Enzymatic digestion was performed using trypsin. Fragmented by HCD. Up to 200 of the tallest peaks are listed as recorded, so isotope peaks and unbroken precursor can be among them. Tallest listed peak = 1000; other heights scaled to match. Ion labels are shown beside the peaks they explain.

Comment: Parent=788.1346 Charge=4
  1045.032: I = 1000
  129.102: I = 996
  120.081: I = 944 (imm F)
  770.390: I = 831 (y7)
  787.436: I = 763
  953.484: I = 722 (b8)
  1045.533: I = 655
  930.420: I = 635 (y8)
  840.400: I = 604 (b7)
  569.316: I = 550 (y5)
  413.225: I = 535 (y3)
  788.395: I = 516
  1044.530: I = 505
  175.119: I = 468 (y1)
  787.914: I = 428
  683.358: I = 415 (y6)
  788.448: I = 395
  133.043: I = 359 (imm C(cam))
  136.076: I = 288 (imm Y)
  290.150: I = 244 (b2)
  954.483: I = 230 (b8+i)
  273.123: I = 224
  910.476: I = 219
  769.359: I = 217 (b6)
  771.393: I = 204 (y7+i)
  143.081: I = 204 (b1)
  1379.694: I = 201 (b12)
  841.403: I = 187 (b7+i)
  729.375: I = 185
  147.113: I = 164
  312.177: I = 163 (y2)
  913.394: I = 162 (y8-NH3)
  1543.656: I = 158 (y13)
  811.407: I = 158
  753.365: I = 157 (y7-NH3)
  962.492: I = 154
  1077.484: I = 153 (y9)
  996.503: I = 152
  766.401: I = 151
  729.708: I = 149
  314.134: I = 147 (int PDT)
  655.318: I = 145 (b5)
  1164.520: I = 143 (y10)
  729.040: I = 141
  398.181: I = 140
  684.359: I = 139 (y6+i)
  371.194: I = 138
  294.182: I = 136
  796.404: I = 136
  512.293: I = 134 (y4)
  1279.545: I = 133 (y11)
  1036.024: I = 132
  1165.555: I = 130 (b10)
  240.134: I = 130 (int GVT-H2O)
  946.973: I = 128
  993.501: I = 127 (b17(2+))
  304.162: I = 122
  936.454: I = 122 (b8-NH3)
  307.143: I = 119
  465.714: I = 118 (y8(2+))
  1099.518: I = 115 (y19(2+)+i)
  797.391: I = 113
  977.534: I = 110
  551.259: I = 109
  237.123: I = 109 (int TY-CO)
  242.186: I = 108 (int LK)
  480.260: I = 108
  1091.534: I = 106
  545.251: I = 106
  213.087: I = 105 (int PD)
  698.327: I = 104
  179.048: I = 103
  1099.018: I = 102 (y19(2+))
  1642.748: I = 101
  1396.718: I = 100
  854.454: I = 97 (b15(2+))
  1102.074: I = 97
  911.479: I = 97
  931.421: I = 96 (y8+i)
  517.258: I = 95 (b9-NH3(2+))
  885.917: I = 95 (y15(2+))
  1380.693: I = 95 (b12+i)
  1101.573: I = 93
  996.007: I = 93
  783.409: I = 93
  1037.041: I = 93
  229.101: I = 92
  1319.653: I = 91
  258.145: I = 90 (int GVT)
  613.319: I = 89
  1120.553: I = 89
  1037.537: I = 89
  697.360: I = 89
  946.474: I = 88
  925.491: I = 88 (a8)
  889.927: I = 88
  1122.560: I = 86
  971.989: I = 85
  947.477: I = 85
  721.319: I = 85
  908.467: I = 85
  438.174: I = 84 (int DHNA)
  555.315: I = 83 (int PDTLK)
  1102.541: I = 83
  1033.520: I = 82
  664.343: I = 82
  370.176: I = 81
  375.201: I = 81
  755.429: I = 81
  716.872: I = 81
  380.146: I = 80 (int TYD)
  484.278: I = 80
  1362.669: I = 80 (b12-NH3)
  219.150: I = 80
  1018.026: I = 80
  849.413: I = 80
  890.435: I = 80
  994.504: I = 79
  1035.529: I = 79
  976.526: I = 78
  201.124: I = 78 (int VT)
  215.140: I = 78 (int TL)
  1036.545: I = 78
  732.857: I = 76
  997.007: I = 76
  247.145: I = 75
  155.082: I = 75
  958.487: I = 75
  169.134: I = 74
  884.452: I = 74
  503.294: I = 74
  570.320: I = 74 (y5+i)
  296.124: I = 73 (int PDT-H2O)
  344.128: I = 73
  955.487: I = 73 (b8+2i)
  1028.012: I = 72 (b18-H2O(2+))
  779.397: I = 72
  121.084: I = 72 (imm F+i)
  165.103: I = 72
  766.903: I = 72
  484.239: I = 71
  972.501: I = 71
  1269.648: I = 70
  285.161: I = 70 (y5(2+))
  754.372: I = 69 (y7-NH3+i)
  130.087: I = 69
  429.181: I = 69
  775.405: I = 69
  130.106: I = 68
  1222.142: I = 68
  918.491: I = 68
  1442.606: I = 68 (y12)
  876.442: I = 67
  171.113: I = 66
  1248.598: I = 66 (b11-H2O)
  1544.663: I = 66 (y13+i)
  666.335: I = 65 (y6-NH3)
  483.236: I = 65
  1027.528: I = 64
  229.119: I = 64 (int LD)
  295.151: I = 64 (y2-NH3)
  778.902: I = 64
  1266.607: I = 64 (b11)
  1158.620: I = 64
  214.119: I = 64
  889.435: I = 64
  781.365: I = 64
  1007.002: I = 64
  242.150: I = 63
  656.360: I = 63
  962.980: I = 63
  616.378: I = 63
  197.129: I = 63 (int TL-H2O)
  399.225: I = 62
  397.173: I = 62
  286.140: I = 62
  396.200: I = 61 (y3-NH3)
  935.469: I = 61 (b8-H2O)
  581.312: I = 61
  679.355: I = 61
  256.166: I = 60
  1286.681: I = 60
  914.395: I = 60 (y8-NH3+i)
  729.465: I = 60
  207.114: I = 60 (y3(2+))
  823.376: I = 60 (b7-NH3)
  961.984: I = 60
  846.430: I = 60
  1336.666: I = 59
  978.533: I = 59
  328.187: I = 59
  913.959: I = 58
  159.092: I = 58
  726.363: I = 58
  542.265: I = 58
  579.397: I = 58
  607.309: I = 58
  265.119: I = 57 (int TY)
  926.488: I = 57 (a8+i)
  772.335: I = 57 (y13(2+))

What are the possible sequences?
[Carbamyl]-VFLDHNALPDTLKVTYDSFC[Carbamidomethyl]SNGVTHR - 99%

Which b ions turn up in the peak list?
b1, b2, b5, b6, b7, b8, b10, b11, b12, b15 and b17.

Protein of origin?
Integrin beta-2 (ITGB2, P05107), residues 367 to 393.